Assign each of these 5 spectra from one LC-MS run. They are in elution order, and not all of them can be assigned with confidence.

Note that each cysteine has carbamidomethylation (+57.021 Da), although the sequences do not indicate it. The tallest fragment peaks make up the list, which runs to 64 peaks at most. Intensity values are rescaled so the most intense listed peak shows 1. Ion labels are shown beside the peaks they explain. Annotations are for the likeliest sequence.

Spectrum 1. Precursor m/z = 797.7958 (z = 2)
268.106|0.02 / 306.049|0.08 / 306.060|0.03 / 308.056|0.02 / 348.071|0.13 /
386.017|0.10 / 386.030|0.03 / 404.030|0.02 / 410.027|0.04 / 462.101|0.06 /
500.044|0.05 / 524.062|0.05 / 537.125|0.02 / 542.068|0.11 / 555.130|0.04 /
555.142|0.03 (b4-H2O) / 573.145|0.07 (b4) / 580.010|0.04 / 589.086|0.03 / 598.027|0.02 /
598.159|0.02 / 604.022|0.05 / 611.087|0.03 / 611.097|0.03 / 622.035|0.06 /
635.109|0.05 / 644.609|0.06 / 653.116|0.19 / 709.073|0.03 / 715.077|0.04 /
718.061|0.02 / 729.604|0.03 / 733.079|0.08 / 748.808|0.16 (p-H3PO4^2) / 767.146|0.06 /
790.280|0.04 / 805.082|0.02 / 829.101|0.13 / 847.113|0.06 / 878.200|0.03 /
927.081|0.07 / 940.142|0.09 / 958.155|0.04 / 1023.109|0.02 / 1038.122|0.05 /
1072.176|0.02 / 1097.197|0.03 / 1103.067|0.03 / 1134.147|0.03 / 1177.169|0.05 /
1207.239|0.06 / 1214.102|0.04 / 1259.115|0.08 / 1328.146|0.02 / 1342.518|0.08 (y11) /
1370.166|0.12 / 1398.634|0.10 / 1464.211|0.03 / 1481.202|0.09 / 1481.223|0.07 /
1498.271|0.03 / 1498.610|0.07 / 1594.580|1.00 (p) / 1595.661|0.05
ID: DHCCQGTGHS[Phospho]VEK - less likely, 30%; alternatively DHCCQGT[Phospho]GHSVEK - less likely, 10%; alternatively other - about even, 60%
The fragments leave the site open.
Observed mass: 1593.577 Da

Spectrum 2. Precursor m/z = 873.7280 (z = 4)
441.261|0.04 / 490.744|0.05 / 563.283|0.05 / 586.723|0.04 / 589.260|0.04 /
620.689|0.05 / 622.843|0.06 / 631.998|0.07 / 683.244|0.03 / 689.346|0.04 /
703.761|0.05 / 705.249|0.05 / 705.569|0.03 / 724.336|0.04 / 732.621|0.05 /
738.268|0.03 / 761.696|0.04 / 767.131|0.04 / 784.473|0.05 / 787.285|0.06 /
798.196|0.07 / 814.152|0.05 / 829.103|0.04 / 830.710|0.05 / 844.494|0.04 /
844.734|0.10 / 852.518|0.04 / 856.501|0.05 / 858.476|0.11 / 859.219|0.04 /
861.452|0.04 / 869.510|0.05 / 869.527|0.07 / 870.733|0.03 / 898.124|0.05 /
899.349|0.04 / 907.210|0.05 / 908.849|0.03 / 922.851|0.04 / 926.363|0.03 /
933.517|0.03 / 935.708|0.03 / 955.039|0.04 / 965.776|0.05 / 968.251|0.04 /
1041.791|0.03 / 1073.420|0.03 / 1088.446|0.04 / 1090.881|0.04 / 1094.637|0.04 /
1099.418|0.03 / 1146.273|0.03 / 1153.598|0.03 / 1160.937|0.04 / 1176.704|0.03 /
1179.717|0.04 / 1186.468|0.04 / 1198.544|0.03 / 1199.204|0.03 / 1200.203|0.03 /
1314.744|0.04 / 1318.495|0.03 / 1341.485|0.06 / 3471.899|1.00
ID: unassigned
Observed mass: 3490.883 Da

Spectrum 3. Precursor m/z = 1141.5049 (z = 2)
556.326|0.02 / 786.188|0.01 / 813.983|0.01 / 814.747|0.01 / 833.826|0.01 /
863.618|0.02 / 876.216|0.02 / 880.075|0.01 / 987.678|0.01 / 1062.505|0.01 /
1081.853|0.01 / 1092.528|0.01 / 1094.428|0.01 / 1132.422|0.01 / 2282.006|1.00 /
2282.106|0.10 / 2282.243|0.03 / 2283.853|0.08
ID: unknown
Observed mass: 2280.995 Da

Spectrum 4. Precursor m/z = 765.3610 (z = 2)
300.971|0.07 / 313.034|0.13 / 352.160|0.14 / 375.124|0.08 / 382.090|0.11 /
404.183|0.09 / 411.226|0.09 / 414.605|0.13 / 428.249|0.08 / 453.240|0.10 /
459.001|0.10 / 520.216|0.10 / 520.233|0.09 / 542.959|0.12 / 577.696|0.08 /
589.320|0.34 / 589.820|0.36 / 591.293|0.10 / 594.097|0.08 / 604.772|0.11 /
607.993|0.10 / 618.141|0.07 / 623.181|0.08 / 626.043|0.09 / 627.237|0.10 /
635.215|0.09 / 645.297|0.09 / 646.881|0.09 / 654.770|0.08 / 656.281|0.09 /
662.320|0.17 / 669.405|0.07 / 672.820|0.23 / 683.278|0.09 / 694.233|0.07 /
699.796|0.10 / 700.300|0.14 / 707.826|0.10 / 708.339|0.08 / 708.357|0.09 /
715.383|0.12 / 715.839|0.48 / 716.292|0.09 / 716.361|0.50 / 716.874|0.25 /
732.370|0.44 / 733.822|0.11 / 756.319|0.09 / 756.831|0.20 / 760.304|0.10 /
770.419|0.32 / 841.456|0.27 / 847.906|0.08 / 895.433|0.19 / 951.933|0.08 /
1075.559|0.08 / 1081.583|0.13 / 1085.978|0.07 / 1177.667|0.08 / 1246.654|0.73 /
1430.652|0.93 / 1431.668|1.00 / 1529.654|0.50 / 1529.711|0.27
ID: unidentified
Observed mass: 1528.707 Da

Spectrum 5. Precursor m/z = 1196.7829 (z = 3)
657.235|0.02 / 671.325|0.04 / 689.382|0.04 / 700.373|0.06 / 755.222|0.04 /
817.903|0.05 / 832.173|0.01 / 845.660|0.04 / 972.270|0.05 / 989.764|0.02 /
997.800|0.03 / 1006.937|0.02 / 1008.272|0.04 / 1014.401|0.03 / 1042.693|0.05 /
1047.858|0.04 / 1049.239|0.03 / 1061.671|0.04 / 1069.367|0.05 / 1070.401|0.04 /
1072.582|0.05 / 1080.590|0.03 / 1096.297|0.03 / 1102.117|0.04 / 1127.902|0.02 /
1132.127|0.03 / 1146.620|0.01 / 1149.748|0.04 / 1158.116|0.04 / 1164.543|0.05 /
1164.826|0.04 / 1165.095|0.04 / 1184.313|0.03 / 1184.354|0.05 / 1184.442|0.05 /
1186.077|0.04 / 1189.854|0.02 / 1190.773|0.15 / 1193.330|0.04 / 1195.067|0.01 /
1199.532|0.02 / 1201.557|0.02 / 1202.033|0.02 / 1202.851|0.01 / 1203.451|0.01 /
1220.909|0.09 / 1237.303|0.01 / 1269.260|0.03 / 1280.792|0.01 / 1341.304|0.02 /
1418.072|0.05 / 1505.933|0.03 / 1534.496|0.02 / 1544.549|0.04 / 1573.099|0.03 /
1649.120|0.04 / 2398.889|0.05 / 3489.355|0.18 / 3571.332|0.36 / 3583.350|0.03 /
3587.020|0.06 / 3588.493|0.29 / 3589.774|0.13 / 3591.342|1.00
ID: no confident match
Observed mass: 3587.327 Da

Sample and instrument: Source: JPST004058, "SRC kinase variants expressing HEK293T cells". Sample from Homo sapiens. Experimental condition: strain: HEK293T; material: cell lysate; extract: TiO2 phosphopeptide enrichment; genotype: GFP only (control). The protease here was trypsin.